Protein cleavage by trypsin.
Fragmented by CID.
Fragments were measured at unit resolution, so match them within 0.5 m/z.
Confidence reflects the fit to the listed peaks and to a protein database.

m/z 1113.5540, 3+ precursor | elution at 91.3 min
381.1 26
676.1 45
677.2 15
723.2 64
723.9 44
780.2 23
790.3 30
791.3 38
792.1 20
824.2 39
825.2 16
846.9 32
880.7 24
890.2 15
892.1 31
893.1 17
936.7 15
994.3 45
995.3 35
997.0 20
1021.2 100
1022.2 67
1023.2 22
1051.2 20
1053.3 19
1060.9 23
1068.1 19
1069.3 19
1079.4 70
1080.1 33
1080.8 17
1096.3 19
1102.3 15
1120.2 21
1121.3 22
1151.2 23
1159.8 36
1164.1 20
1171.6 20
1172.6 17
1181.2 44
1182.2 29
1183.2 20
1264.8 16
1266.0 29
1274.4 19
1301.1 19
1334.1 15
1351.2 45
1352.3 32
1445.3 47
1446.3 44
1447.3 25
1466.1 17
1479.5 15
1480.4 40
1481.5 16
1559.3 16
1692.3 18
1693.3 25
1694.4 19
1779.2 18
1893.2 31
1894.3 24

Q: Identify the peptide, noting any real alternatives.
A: NYNYGQAGEALGLDLLSNPDLVETDPVVSFK
P(correct): 99%
Lower-ranked matches: -

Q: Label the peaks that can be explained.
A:
381.1  y3
676.1  y6
791.3  y7
892.1  y8
1021.2  y9
1120.2  y10
1445.3  y13
723.2  y13^2
1559.3  y14
780.2  y14^2
824.2  y15^2
880.7  y16^2
936.7  y17^2
994.3  y18^2
1079.4  y20^2
1171.6  y22^2
1264.8  y24^2
997.0  b9
1068.1  b10
1181.2  b11
1351.2  b13
790.3  b15^2
846.9  b16^2
890.2  b17^2
1053.3  b20^2
1159.8  b22^2
1274.4  b24^2
1479.5  b28^2
1102.3  y10-H2O
1164.1  b11-NH3
1051.2  b10-NH3 or y19^2
677.2  y6 13C
792.1  y7 13C
893.1  y8 13C
1022.2  y9 13C
1182.2  b11 13C
1352.3  b13 13C
1446.3  y13 13C

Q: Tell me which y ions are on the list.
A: y3, y6, y7, y8, y9, y10, y13, y14, y15, y16, y17, y18, y20, y22 and y24.

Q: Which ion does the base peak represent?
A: At m/z 1021.2 the ion is y9, which denotes the last 9 residues (ETDPVVSFK), charge 1+.